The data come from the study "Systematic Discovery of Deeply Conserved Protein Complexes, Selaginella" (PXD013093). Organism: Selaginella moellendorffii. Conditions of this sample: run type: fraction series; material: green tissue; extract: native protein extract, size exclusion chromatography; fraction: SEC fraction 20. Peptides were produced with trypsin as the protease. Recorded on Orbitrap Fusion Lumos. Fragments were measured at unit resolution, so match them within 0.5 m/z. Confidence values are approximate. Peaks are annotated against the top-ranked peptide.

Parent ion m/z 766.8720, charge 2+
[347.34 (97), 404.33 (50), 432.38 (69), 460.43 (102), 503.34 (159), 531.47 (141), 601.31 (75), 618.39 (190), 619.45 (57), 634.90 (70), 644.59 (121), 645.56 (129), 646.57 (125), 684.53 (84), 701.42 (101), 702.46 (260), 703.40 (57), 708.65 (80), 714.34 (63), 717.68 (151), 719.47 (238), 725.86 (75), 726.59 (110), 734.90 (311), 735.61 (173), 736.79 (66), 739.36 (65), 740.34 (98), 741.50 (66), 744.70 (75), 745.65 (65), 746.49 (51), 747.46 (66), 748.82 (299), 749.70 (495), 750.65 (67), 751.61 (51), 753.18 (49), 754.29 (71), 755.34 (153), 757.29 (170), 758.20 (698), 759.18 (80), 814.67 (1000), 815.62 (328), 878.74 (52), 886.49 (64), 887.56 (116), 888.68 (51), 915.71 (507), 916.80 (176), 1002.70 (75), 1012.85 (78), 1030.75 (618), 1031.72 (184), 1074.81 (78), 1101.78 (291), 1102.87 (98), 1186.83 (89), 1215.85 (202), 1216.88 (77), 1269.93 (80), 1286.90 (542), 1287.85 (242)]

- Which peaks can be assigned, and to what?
  347.34 is y3; 460.43 is y4; 531.47 is y5; 646.57 is y6; 814.67 is y8; 915.71 is y9; 1030.75 is y10; 1101.78 is y11; 1215.85 is y12; 1286.90 is y13; 432.38 is b4; 503.34 is b5; 618.39 is b6; 719.47 is b7; 887.56 is b9; 1002.70 is b10; 1186.83 is b12; 1012.85 is y10-18; 708.65 is y14-18(2+); 601.31 is b6-17; 701.42 is b7-18; 702.46 is b7-17; 404.33 is a4; 717.68 is y7 or y14(2+); 758.20 is prec-18(2+); 619.45 is b6 13C; 703.40 is b7-17 13C; 815.62 is y8 13C; 888.68 is b9 13C; 916.80 is y9 13C; 1031.72 is y10 13C; 1102.87 is y11 13C; 1216.88 is y12 13C

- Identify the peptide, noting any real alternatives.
  * VM(ox)ANADTPADALTAR	secure